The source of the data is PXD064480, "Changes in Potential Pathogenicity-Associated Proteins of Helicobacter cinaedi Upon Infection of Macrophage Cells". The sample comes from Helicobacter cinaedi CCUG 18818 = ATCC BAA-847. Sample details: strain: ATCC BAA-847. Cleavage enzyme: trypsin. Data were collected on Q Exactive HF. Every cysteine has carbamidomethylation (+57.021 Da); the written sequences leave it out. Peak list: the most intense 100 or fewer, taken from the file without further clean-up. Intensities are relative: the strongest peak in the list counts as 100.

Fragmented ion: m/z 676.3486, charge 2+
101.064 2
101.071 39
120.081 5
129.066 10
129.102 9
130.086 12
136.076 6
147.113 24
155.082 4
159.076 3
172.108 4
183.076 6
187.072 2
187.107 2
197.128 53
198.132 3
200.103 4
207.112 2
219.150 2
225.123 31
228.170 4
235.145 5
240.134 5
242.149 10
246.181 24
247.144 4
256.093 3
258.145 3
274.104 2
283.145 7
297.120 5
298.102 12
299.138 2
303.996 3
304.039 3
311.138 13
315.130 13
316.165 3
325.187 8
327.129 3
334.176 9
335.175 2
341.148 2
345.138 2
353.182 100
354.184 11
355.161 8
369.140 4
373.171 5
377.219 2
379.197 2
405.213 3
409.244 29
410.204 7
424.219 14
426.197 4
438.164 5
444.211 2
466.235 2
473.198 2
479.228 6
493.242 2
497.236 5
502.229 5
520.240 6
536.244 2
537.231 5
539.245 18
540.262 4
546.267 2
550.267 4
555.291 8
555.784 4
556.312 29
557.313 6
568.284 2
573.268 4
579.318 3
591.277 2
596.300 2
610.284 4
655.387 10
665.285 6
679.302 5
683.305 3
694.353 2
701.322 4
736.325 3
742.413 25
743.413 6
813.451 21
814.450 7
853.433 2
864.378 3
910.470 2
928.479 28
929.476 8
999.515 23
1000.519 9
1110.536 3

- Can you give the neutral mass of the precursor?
  From (m/z − 1.00728) × 2 we get 1350.683 Da.

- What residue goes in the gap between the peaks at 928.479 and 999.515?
  Difference 71.036, in line with alanine (A) (residue mass 71.037).

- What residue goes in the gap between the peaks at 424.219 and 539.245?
  Between the peaks lies a gap of 115.026, matching aspartate (D), for which the residue mass is 115.027.

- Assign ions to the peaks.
  147.113 y1, 246.181 y2, 409.244 y3, 556.312 y4, 655.387 y5, 742.413 y6, 813.451 y7, 928.479 y8, 999.515 y9, 225.123 b2, 353.182 b3, 424.219 b4, 539.245 b5, 610.284 b6, 129.102 y1-18, 130.086 y1-17, 228.170 y2-18, 910.470 y8-18, 1110.536 y10-17, 207.112 b2-18, 335.175 b3-18, 679.302 b7-18, 197.128 a2, 325.187 a3, 159.076 int AS, 172.108 int QA-28, 187.072 int AD, 187.107 int SV, 200.103 int QA, 219.150 int VF-28, 240.134 int ASV-18, 242.149 int IQ, 247.144 int VF, 256.093 int DAS-18, 258.145 int ASV, 274.104 int DAS, 283.145 int FY-28, 311.138 int FY, 315.130 int QAD, 316.165 int SVF-18, 334.176 int SVF, 345.138 int ADAS, 373.171 int DASV, 405.213 int ASVF, 497.236 int SVFY, 101.071 imm. Q, 120.081 imm. F, 136.076 imm. Y, 198.132 a2 13C, 354.184 b3 13C, 557.313 y4 13C, 743.413 y6 13C, 814.450 y7 13C, 929.476 y8 13C, 1000.519 y9 13C

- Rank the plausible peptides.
  [Gln->pyro-Glu]-QIQADASVFYVK, 99%

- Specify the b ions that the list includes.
  b2, b3, b4, b5 and b6.